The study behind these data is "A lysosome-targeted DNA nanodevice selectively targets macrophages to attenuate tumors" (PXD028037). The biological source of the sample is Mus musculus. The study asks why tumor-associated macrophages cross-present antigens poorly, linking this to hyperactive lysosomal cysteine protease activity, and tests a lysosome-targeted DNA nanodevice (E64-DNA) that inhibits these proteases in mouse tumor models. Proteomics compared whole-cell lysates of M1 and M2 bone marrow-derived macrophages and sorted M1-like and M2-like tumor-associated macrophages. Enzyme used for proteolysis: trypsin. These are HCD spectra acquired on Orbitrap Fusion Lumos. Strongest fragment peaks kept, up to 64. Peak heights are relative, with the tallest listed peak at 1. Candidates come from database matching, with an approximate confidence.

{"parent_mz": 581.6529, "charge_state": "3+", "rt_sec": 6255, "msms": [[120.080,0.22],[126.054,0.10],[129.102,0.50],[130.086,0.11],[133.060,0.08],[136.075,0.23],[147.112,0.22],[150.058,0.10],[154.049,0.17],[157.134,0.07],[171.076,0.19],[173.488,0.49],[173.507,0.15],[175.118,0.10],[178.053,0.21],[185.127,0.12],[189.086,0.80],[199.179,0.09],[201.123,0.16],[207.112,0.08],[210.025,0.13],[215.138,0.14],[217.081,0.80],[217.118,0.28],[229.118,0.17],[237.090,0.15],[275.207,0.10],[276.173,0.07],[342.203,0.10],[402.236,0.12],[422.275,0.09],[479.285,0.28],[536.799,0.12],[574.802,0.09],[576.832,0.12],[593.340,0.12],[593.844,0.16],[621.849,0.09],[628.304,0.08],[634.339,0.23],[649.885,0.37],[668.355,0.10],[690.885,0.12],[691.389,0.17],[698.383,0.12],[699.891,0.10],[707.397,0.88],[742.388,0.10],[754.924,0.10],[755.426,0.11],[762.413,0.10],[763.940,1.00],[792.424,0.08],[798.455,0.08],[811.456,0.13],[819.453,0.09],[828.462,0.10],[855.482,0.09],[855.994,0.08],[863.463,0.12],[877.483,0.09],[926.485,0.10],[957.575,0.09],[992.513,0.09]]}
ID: SEIDLLDIRHEFKK
ID confidence: firm, 99%
Mods: none; Intensity explained: 57%; Bond coverage: 10 of 13; Protein: Annexin A3 (Anxa3, O35639); Position in protein: 280-293; Taxon: Mus musculus; Neutral mass: 1741.937 Da
Assignments:
- 120.08: imm. F
- 129.10: y1-H2O
- 130.09: y1-NH3
- 147.11: y1
- 189.09: a2
- 201.12: internal ID-CO
- 217.08: b2
- 229.12: internal ID
- 275.21: y2
- 276.17: internal FK
- 342.20: internal IDL
- 422.28: y3
- 479.29: y7++
- 536.80: y8++
- 593.34: y9++
- 593.84: y9++ isotope
- 649.89: y10++
- 698.38: y11-H2O++
- 707.40: y11++
- 754.92: y12-H2O++
- 755.43: y12-NH3++
- 763.94: y12++
- 819.45: y13-H2O++
- 828.46: y13++
- 957.58: y7